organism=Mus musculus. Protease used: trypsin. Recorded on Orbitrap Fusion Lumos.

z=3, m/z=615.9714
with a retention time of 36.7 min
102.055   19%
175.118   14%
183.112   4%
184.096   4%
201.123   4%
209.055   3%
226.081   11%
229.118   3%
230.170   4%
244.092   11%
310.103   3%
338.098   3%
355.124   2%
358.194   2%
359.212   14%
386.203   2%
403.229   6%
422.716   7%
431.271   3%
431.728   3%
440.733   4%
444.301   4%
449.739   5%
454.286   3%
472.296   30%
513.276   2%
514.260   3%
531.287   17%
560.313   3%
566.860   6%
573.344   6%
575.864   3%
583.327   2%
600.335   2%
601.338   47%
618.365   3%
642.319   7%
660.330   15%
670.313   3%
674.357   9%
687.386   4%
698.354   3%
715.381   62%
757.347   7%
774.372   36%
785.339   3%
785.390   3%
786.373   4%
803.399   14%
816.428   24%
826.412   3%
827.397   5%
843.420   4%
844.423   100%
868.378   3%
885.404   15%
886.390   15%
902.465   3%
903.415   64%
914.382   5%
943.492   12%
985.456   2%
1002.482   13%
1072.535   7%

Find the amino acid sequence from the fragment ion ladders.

Precursor: m/z 615.9714; charge: 3+; neutral mass: 1844.892 Da.

y ions read from the C-terminal end; the starting point is water plus a proton (19.018):
y1 175.118: +156.100 = R
y? 403.229: +228.111 = a gap that fits D + L/I, or E + V, or M + P (order open)
y? 531.287: +128.058 = Q
y? 660.330: +129.043 = E
y? 774.372: +114.042 = N
y? 903.415: +129.043 = E
y? 1002.482: +99.067 = V
MH+ exceeds the last y ion by 843.42, corresponding to unidentified residues

The b ladder begins at 1.007 (a proton) and is read from the N-terminus:
b1 359.212: +358.205 = E with the terminal +229.16
b2 472.296: +113.084 = L/I
b3 601.338: +129.042 = E
b4 715.381: +114.043 = N
b5 844.423: +129.042 = E
b6 943.492: +99.069 = V
b7 1072.535: +129.043 = E

Putting the steps together: [TMT6plex]-ELENEVENEQ<228.111>R. This is not a full sequence. Leu and Ile weigh the same, so both are written L.

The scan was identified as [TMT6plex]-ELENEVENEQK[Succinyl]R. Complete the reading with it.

228.111 = K[Succinyl] (calculated 228.111)
Total: 1844.895 Da calculated, 1844.892 Da from the precursor.

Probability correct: 90%
Assigned peaks:
b5: 844.423
y6: 903.415
b4: 715.381
b3: 601.338
y5: 774.372
b2: 472.296
a5: 816.428
Imm-E: 102.055
y3: 531.287
y6-NH3: 886.390
y6-H2O: 885.404
y4: 660.330
y1: 175.118
b1: 359.212
y7: 1002.482
b6: 943.492
EN internal: 244.092
EN-H2O internal: 226.081
y5-NH3: 757.347
b7: 1072.535
y4-H2O: 642.319
y2: 403.229
a3: 573.344
b5-NH3: 827.397
a4: 687.386
EV-CO internal: 201.123
intact tag: 230.170
a2: 444.301
b4-NH3: 698.354
EV internal: 229.118
b2-H2O: 454.286
y3-NH3: 514.260
b5-H2O: 826.412
y2-NH3: 386.203
y7-NH3: 985.456
b3-H2O: 583.327
y3-H2O: 513.276